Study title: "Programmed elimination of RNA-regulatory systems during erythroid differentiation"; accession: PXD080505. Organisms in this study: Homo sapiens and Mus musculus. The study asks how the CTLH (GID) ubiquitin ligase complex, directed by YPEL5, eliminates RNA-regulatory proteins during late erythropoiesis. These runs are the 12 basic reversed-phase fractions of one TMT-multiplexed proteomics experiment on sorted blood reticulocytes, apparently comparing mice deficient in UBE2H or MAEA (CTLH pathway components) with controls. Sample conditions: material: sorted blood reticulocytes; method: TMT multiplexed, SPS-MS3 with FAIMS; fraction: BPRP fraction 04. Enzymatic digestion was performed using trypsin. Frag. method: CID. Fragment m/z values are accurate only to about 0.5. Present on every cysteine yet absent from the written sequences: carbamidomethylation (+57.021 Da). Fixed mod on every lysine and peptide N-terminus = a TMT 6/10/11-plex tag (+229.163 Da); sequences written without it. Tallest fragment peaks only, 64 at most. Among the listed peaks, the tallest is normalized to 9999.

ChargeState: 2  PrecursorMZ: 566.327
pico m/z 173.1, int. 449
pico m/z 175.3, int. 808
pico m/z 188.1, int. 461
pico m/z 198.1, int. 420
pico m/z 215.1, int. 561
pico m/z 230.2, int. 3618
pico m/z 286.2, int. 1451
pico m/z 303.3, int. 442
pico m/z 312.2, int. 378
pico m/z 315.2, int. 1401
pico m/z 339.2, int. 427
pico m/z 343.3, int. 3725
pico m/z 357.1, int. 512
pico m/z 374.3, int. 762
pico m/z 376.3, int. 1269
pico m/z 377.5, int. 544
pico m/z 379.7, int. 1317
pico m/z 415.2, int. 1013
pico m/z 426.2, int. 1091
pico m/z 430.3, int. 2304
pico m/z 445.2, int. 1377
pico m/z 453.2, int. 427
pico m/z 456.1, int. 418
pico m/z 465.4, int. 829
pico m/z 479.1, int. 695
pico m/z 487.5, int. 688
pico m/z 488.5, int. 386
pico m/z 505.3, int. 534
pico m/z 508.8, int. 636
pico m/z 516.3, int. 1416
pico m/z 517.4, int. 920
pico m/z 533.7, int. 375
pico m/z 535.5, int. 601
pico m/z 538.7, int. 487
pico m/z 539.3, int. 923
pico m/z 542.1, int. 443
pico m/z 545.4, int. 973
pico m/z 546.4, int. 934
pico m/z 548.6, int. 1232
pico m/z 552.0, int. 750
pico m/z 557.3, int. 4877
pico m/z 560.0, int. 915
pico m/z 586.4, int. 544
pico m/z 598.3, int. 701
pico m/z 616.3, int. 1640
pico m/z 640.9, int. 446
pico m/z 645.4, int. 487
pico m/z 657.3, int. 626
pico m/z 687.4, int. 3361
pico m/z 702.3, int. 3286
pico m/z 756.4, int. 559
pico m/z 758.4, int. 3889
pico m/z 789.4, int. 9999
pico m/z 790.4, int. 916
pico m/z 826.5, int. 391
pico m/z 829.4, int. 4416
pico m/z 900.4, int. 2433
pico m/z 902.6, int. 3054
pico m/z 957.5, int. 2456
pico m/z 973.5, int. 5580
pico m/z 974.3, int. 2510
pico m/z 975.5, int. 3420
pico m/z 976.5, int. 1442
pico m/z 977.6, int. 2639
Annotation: y3 at 303.3, y4 at 374.3, y5 at 445.2, y6 at 516.3, y7 at 702.3, y8 at 789.4, b1 at 343.3, b2 at 430.3, b3 at 616.3, b4 at 687.4, b5 at 758.4, b6 at 829.4, b7 at 900.4, b8 at 957.5, y2-17 at 215.1, y3-17 at 286.2, y4-17 at 357.1, b3-18 at 598.3, a1 at 315.2, prec-18^2 at 557.3, y8 M+1 at 790.4
Top candidate: LSWAAAAGR
Chance of being right: 0.99
Alternatives: nothing close
Modifications: only the fixed ones
Intensity explained: 53%
Neutral mass: 1130.639 Da
Order not shown by the fragments: none